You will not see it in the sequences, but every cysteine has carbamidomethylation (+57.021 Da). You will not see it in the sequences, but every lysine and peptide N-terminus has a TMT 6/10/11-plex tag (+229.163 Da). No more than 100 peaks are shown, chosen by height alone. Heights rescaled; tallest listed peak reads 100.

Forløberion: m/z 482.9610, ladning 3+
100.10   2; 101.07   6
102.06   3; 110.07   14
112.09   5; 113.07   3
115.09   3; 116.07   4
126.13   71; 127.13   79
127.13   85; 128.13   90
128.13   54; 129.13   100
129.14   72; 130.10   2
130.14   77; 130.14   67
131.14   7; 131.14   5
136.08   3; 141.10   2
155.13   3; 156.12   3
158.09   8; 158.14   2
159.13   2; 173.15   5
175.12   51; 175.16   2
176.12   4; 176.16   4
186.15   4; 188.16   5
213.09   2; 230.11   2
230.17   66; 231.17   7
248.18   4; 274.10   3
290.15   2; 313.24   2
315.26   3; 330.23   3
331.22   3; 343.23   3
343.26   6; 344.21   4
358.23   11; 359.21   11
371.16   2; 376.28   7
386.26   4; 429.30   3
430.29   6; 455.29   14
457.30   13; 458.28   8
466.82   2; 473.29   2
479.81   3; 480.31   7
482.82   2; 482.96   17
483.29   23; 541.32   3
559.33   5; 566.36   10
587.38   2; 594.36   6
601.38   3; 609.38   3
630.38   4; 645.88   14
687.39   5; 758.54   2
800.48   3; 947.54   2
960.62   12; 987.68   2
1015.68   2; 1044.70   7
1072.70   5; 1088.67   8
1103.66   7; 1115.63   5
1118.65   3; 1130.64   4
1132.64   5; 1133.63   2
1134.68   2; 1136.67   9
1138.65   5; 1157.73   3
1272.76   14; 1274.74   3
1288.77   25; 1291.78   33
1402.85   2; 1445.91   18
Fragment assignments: y1 (175.12), y2 (290.15), y7 (1088.67), b1 (359.21), b2 (458.28), b3 (559.33), b4 (687.39), b5 (800.48), b6 (1157.73), b7 (1272.76), y1-NH3 (158.09), y3-NH3 (630.38), b3-H2O (541.32), a1 (331.22), a2 (430.29), precursor³⁺ (482.96), immonium Q (101.07), immonium E (102.06), immonium R-NH3 (112.09), tag ion (230.17), tag reporter (126.13), tag reporter (127.13), tag reporter (127.13), tag reporter (128.13), tag reporter (128.13), tag reporter (129.13), tag reporter (129.14), tag reporter (130.14), tag reporter (130.14), tag reporter (131.14), tag reporter (131.14), y1 M+1 (176.12), tag ion M+1 (231.17)
Leading candidate: EVTQIKDR
Match confidence: 0.99
PTMs: only the fixed ones
Formula: C57[13C]8H113N15[15N]2O19
Calculated mass: 1445.8608 Da
Error: +0.3 ppm
Protein match: HAUS augmin-like complex subunit 3 (HAUS3, Q68CZ6)
Measured neutral mass: 1445.861 Da
Order not fixed by the main ion series: none

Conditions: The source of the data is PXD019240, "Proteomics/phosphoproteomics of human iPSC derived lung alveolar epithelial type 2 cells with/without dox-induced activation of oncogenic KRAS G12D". Species of origin: Homo sapiens. Experimental condition: strain: iPSC line with NKX2-1 GFP and SFTPC tdTomato reporters; material: iPSC-derived alveolar epithelial type 2 cells; genotype: doxycycline-inducible KRAS G12D in AAVS1; extract: whole proteome; tmt mix: doxycycline vs vehicle. Proteolytic enzyme: trypsin. These spectra were measured on Q Exactive HF-X. Charge deconvolution was applied to those fragments whose charge was readable.